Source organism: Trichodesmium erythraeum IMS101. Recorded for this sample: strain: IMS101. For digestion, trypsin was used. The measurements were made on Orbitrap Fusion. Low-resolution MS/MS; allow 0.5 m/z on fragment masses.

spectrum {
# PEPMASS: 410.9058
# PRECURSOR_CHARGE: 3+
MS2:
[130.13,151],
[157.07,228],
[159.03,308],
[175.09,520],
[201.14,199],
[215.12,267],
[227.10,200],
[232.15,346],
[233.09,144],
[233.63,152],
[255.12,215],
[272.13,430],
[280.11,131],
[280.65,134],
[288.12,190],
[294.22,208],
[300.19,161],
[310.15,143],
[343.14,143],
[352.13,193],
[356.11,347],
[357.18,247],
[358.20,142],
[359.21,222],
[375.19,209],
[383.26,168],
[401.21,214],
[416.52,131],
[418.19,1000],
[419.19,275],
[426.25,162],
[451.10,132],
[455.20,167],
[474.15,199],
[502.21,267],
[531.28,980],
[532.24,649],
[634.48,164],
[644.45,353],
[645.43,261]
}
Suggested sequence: IKDVMILWGR
Posterior probability: 0.99
Modifications: none | Calculated monoisotopic mass: 1229.6954 Da | Backbone bonds with an ion: 5 of 9 | Protein: AMP-dependent synthetase and ligase (Tery_3181, Q10ZL8) | Protein's organism: Trichodesmium erythraeum | Stretches of unproven order: I1-M5
Explained peaks: {"418.19": "y3+", "531.28": "y4+", "175.09": "y1+", "644.45": "y5+", "232.15": "y2+", "159.03": "imm(W)", "419.19": "y3+ M+1", "215.12": "y2-NH3+", "157.07": "y1-H2O+", "401.21": "y3-NH3+", "294.22": "b5++"}